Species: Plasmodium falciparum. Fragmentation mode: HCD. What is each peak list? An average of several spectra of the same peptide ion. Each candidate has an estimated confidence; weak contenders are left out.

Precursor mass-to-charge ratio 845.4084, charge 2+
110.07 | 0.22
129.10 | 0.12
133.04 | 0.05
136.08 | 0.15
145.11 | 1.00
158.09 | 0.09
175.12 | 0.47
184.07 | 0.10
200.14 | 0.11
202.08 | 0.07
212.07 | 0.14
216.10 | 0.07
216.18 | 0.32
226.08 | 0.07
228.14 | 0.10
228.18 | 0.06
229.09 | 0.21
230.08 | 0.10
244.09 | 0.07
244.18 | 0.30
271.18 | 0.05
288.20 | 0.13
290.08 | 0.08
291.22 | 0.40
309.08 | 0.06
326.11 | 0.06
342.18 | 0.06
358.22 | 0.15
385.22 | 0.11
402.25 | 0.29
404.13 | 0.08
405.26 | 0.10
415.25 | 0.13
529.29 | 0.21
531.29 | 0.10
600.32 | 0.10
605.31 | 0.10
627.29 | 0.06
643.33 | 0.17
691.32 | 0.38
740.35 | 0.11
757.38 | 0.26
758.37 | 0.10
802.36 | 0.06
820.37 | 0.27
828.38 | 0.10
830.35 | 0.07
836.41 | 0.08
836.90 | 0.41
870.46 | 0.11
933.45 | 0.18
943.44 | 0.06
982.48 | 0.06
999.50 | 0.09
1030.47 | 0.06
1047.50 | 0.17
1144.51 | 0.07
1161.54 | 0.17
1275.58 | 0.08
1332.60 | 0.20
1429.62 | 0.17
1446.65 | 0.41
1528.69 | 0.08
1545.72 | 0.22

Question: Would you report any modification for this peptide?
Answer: Yes, it carries an iTRAQ 4-plex tag on the N-terminus and carbamidomethylation on C9.

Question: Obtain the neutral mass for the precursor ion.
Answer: Neutral mass: 1688.802 Da; formula: (m/z − 1.00728) × 2.

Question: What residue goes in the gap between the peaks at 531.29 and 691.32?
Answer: A gap of 160.03 fits cysteine (C) with carbamidomethylation, residue mass 160.03.

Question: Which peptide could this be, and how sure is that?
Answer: [iTRAQ4plex]-VNGNNNIEC[Carbamidomethyl]ENLR (prob. 99%)

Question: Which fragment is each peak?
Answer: 133.04: Imm-C(cam) | 145.11: whole tag | 158.09: y1-NH3 | 175.12: y1 | 200.14: NI-CO internal | 216.10: EN-CO internal | 216.18: a1 | 226.08: EN-H2O internal | 228.14: NI internal | 229.09: NN internal | 244.09: EN internal | 244.18: b1 | 271.18: y2-NH3 | 288.20: y2 | 290.08: EC[Carbamidomethyl] internal | 342.18: NNI internal | 358.22: b2 | 385.22: y3-NH3 | 402.25: y3 | 404.13: C[Carbamidomethyl]EN internal | 415.25: b3 | 529.29: b4 | 531.29: y4 | 643.33: b5 | 691.32: y5 | 740.35: b6-NH3 | 757.38: b6 | 758.37: b6+i | 802.36: y6-H2O | 820.37: y6 | 836.41: p-H2O^2 | 836.90: p-NH3^2 | 870.46: b7 | 933.45: y7 | 982.48: b8-NH3 | 999.50: b8 | 1030.47: y8-NH3 | 1047.50: y8 | 1144.51: y9-NH3 | 1161.54: y9 | 1275.58: y10 | 1332.60: y11 | 1429.62: y12-NH3 | 1446.65: y12

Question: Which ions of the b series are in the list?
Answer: b1, b2, b3, b4, b5, b6, b7 and b8.

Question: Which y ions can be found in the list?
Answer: y1, y2, y3, y4, y5, y6, y7, y8, y9, y10, y11 and y12.

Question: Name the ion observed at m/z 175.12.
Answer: At m/z 175.12 the ion is y1, which denotes the last residue (R), charge 1+.